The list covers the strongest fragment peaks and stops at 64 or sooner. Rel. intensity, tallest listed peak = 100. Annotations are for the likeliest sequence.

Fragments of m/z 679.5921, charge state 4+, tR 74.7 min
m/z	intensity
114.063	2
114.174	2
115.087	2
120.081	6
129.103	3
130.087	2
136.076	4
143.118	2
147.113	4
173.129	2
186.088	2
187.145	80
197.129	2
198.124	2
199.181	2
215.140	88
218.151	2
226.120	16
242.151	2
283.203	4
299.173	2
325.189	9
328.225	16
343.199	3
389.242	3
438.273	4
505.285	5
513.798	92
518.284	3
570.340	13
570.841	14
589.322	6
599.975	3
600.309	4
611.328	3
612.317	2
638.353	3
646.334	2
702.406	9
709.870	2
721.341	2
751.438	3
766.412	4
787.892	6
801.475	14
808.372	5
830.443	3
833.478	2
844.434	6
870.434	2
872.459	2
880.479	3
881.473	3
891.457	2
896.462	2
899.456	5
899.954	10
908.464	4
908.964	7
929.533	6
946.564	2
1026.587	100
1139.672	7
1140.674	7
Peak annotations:
  120.081 F immonium
  129.103 y1-H2O
  130.087 y1-NH3
  136.076 Y immonium
  147.113 y1
  218.151 y2
  242.151 a3
  709.870 b13^2
  721.341 y7
  766.412 b14^2
  808.372 y8
  830.443 b15^2
  872.459 b16-NH3^2
Ranked matches: {"TPAKDVTSALRDYIQTFSDSATEAK": 0.90}
Molecular formula: C117H187N31O43 | Explained intensity: 6% | Cleavages seen: 7 of 24 | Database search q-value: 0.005 | Residues the ladder does not order: T1-Y13, T16-F17, D19-E23

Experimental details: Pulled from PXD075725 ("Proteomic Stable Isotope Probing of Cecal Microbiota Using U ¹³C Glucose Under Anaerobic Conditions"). Sample conditions: organism: mouse cecal microbiota; treatment: 100% U-13C glucose labelling; medium: deoxygenated M9 medium with 0.3 g/L sodium thioglycolate; setting: anaerobic incubation. The digesting enzyme was trypsin. Note that the data were acquired on Orbitrap Fusion Lumos with HCD fragmentation.